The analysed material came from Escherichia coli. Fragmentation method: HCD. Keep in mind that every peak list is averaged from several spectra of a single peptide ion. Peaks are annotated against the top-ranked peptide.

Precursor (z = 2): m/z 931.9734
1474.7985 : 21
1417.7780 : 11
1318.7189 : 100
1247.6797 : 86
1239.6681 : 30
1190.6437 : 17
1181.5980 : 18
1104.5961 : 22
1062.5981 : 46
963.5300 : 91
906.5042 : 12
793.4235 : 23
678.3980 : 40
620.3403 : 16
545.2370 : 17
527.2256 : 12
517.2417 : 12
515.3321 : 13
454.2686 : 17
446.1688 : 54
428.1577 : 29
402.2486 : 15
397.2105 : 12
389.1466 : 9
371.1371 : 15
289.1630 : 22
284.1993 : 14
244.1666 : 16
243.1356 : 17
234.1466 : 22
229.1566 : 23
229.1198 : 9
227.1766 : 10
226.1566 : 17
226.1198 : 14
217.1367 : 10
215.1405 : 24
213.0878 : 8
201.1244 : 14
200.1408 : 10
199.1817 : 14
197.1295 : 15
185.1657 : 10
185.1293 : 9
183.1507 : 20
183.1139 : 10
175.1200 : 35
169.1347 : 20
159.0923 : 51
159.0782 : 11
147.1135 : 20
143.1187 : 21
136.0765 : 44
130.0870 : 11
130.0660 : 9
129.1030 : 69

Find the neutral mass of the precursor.
Result 1861.932 Da; calc: (m/z − 1.00728) × 2.

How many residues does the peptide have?
Residue count: 17.

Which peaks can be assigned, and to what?
ion	m/z
y1	175.1200
y2	289.1630
y3	402.2486
y4	515.3321
y5	678.3980
y6	793.4235
y7	906.5042
y8	963.5300
y9	1062.5981
y11	1247.6797
y12	1318.7189
y13	1417.7780
y14	1474.7985
b3	389.1466
b4	446.1688
b5	545.2370
b3-H2O	371.1371
b4-H2O	428.1577
b5-H2O	527.2256
a5	517.2417
internal LI-CO	199.1817
internal LD-CO	201.1244
internal LI	227.1766
internal LD	229.1198
Y immonium	136.0765
W immonium	159.0923

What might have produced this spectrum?
DSWGVAGQVGLDYLINR
Estimated probability: 99%

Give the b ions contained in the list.
b3, b4 and b5.

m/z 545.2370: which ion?
The peak at m/z 545.2370 comes from b5, that is, the first 5 residues (DSWGV), charge 1+.

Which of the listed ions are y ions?
y1, y2, y3, y4, y5, y6, y7, y8, y9, y11, y12, y13 and y14.

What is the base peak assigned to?
m/z: 1318.7189 | Ion: y12 | Description: the last 12 residues (AGQVGLDYLINR), charge 1+